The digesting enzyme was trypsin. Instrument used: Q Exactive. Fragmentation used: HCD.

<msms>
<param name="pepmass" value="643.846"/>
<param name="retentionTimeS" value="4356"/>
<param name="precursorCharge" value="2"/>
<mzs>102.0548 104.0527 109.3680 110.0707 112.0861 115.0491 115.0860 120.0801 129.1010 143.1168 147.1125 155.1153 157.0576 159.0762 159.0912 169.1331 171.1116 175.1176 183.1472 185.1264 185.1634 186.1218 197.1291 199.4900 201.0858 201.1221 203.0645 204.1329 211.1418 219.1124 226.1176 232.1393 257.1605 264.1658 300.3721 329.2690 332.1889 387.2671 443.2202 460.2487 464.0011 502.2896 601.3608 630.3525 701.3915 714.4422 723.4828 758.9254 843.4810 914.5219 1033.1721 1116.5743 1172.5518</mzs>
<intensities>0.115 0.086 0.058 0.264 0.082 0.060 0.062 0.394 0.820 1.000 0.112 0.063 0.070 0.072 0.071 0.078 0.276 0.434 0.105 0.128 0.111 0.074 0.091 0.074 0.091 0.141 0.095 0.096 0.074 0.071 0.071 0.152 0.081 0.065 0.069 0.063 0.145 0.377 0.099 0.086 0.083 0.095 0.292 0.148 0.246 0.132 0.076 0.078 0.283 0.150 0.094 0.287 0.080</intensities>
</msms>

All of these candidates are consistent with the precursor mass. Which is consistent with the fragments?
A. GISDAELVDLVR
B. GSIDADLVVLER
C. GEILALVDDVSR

A
Compare the matched b and y ions: 9 for A, 3 for B and 1 for C.

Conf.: 99%
Fragment annotation:
mz,ion
175.1176,y1
387.2671,y3
502.2896,y4
601.3608,y5
714.4422,y6
843.4810,y7
914.5219,y8
1116.5743,y10
171.1116,b2
257.1605,y2-NH3
143.1168,a2
102.0548,immonium E
112.0861,immonium R-NH3